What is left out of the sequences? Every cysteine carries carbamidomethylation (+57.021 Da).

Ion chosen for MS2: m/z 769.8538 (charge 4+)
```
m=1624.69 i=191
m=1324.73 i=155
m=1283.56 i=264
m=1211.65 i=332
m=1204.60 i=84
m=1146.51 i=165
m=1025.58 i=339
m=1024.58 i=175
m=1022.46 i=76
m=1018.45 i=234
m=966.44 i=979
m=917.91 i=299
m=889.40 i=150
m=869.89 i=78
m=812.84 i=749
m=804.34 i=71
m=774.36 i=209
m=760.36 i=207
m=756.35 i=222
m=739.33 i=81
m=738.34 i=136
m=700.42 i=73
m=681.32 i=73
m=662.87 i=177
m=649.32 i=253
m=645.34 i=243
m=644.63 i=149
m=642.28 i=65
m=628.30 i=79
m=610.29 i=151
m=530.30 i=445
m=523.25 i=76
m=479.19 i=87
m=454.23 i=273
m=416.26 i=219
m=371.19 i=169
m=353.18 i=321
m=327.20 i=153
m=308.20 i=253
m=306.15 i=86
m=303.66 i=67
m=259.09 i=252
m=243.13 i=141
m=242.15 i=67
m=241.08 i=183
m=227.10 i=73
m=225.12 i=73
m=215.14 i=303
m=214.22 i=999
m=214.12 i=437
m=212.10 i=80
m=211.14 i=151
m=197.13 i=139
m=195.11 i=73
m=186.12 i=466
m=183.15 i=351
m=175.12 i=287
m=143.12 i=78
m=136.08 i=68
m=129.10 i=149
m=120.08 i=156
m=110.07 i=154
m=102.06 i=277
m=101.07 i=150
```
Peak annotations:
ion	m/z
y16^2	966.44
y13^2	812.84
y4	530.30
internal PL-CO	183.15
b3-H2O	353.18
a2	215.14
y15^2	917.91
y1	175.12
a1	102.06
b4-H2O	454.23
y10	1283.56
internal PPL	308.20
internal PPLPED	649.32
internal EE	259.09
y5	645.34
y8	1018.45
b8-H2O	756.35
y3	416.26
b8	774.36
y6	760.36
y13	1624.69
internal EE-H2O	241.08
b3	371.19
y9	1146.51
imm(H)	110.07
internal PL	211.14
y7	889.40
imm(Q)	101.07
y16^3	644.63
b2	243.13
internal PEDH	479.19
b6-H2O	628.30
y17-NH3^2	1022.46
internal EP	227.10
b2-H2O	225.12
internal PP	195.11
y13-NH3^2	804.34
internal LQ	242.15
y10^2	642.28
Best candidate: ELQTSSAGLEEPPLPEDHQEEDDNLQR 99%
Error: -1.4 ppm; Matched intensity: 65%; Bonds covered: 15 of 26; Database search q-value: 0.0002; Protein: Evolutionarily conserved signaling intermediate in Toll pathway, mitochondrial (ECSIT, Q9BQ95); Location: 399-425

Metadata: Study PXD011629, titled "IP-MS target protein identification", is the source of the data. Sample conditions: material: SDS-PAGE gel band of immunoprecipitate; treatment: immunoprecipitation with monoclonal antibody; extract: antibody pull-down, in-gel digest. Protease: trypsin. Fragmentation mode: HCD.